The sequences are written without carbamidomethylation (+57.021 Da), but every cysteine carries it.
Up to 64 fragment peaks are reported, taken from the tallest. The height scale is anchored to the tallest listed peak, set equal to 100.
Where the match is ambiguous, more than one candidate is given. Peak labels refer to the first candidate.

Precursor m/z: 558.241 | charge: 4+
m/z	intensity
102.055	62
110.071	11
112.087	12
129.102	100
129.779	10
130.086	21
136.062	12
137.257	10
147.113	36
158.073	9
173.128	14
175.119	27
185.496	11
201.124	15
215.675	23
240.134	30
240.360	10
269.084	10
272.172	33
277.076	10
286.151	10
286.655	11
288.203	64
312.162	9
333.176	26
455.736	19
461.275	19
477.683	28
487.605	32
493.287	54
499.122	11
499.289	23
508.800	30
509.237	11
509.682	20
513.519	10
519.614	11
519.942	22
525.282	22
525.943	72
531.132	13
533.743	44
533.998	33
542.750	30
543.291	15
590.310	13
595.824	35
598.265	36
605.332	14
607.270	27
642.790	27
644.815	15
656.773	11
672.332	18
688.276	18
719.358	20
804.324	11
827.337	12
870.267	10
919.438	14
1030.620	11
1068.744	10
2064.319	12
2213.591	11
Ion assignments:
mz,ion
147.113,y_1
333.176,y_3
461.275,y_4
590.310,y_5
719.358,y_6
919.438,y_8
286.151,b_2
543.291,b_4
672.332,b_5
129.102,y_1-H2O
130.086,y_1-NH3
286.655,y_5-H2O 2+
525.282,b_4-H2O
542.750,b_9-H3PO4 2+
607.270,b_10-H3PO4 2+
642.790,b_11-H3PO4 2+
102.055,a_1
533.743,p-H3PO4 4+
112.087,Imm-R-NH3
533.998,p-H3PO4 4+ iso1
Plausible peptides: {"EREKEIS[+79.9663]DDEAEEEKGEK": "confident, 99%"}
PTMs: phosphorylation on S7; Calculated monoisotopic mass: 2228.9322 Da; Neutral mass: 2228.935 Da

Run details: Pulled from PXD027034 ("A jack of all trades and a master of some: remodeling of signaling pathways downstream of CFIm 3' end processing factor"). Sample origin: Homo sapiens. Sample conditions: material: cultured cells (cell line). Which instrument? Q Exactive HF.